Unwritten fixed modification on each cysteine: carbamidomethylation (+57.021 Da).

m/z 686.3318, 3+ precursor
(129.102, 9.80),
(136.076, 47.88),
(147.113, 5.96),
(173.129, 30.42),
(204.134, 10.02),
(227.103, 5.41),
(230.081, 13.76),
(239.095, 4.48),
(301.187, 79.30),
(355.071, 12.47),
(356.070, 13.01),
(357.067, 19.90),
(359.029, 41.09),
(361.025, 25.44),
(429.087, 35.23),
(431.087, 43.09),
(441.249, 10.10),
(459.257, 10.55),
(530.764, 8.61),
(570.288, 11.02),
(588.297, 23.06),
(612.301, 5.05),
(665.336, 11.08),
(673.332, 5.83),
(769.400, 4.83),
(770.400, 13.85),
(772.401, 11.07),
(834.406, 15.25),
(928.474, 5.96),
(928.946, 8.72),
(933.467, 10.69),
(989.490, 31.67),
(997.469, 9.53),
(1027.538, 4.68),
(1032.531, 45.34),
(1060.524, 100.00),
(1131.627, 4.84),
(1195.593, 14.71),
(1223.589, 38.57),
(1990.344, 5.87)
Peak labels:
* 147.113 = y_1 +K
* 204.134 = y_2 +G
* 301.187 = y_3 +P
* 459.257 = y_5 +GT
* 588.297 = y_6 +E
* 834.406 = y_8 +M(ox)V
* 997.469 = y_9 +Y
* 928.946 = y_16^2
* 769.400 = b_6
* 989.490 = b_8 +YG
* 1060.524 = b_9 +A
* 530.764 = b_9^2
* 1223.589 = b_10 +Y
* 612.301 = b_10^2
* 129.102 = y_1-18
* 441.249 = y_5-18
* 570.288 = y_6-18
* 933.467 = y_9-64
* 173.129 = a_2
* 1032.531 = a_9
* 1195.593 = a_10
* 227.103 = int. PE
* 136.076 = Imm-Y
Matches:
1. SLWRPEYGAYM(ox)VEGTPGK - firm, 99%
PTMs: oxidation on M11
Molecular formula: C93H137N23O28S
Monoisotopic mass: 2055.9724 Da
Mass error: +0.6 ppm
Explained intensity: 66%
Bonds covered: 10 of 17
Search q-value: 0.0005
Source protein: Glutamate--cysteine ligase (LOC113492726, A0A7E5VCZ2)
Protein positions: 125-142
Organism: Trichoplusia ni
Observed mass: 2055.974 Da

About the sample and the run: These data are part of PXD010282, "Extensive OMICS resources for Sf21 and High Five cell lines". Organisms in this study: Spodoptera frugiperda and Trichoplusia ni. Sample conditions: strain: High Five; material: cells; extract: tryptic peptides, high pH reversed-phase prefractionated; method: MaxQuant Andromeda peak list, HCD FTMS. Cleavage enzyme: trypsin. Fragment peaks have been charge-reduced to 1+ wherever their charge could be determined.